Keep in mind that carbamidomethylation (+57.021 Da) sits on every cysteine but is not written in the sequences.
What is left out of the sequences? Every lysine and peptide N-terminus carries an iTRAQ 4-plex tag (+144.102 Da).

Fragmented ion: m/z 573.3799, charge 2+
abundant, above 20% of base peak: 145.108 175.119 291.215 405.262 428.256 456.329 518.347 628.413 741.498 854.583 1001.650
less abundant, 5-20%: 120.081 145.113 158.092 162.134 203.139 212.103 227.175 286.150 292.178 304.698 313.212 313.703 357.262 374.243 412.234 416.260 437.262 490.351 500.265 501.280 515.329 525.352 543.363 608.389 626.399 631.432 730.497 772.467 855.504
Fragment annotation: 175.119: y1 | 416.260: y3 | 515.329: y4 | 628.413: y5 | 741.498: y6 | 854.583: y7 | 292.178: b1 | 405.262: b2 | 518.347: b3 | 631.432: b4 | 730.497: b5 | 158.092: y1-NH3 | 286.150: y2-NH3 | 490.351: a3 | 227.175: LL internal | 120.081: F immonium | 145.108: intact tag
Best hit: FLLLVLQR
Match probability: 90%
Other contenders: FIILVLQR - 5%
I/L variants: identical fragment masses.
PTMs: only the fixed ones
Elemental formula: C53[13C]3H96N13[15N]O11
Calculated mass: 1144.7454 Da
Precursor error: -0.1 ppm
Explained intensity: 51%
Bond coverage: 6 of 7
Precursor neutral mass: 1144.745 Da
Residues the ladder does not order: L6-Q7

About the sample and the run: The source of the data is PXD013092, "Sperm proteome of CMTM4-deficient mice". Biological source: Mus musculus. Protease for the digest: trypsin. These spectra were measured on Q Exactive.